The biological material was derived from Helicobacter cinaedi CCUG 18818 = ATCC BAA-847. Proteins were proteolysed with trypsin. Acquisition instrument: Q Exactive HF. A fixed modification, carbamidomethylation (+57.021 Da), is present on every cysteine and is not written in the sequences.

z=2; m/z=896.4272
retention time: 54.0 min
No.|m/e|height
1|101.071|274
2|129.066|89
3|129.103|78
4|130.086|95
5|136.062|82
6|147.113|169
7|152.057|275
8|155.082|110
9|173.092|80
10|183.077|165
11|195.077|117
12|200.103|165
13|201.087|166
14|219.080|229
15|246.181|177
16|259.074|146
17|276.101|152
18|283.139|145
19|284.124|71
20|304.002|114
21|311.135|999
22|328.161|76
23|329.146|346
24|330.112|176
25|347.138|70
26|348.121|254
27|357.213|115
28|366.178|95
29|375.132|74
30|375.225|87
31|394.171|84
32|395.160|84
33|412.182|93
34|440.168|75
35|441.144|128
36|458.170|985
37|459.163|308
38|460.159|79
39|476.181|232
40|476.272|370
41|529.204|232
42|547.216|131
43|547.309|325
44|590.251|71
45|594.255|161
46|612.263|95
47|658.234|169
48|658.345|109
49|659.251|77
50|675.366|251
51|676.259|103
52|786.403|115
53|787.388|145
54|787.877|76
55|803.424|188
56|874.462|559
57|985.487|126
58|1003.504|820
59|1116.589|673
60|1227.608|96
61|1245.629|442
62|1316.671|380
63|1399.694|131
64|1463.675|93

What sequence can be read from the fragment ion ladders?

The precursor ion at m/z 896.4272 carries charge 2+, so its neutral mass is 1790.840 Da.

y ladder as read from the C-terminus, with water plus a proton (19.018) as the base:
y1 147.113: +128.095 = K
y2 246.181: +99.068 = V
y3 375.225: +129.044 = E
y4 476.272: +101.047 = T
y5 547.309: +71.037 = A
y6 675.366: +128.057 = Q
y7 803.424: +128.058 = Q
y8 874.462: +71.038 = A
y9 1003.504: +129.042 = E
y10 1116.589: +113.085 = L/I
y11 1245.629: +129.040 = E
y12 1316.671: +71.042 = A
Difference between MH+ and the last y ion: 475.18 = a gap that this step does not resolve

The b ions, taken from the N-terminus, build up from a proton (1.007):
b2 201.087: +200.080 = a mass that would fit A + E
b3 329.146: +128.059 = Q
b4 476.181: +147.035 = M(+15.99)
b5 547.216: +71.035 = A
b6 676.259: +129.043 = E

Putting the steps together: <200.080>QM[Oxidation]AELEAQQATEVK. This is not a full sequence. I and L are not distinguished.

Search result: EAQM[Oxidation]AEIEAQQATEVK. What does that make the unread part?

The gap of 200.080 is EA, calculated 200.080.
Peptide mass: 1790.836 Da (calculated).

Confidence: firm
Fragment annotation: 311.14 (b3-H2O), 458.17 (b4-H2O), 1003.50 (y9), 1116.59 (y10), 874.46 (y8), 1245.63 (y11), 1316.67 (y12), 476.27 (y4), 329.15 (b3), 547.31 (y5), 101.07 (imm Q), 348.12 (M[Oxidation]AE internal), 675.37 (y6), 476.18 (b4), 529.20 (b5-H2O), 219.08 (M[Oxidation]A internal), 803.42 (y7), 246.18 (y2), 330.11 (M[Oxidation]AE-H2O internal), 147.11 (y1), 201.09 (b2), 183.08 (b2-H2O), 200.10 (AQ internal), 276.10 (QM[Oxidation] internal), 547.22 (b5), 985.49 (y9-H2O), 357.21 (y3-H2O), 786.40 (y7-NH3), 658.35 (y6-NH3), 676.26 (b6), 130.09 (y1-NH3), 612.26 (b6-CH4SO), 412.18 (b4-CH4SO), 375.23 (y3), 173.09 (a2), 129.10 (y1-H2O), 787.88 (y14-NH3++), 328.16 (AQQ internal), 347.14 (AQM[Oxidation] internal)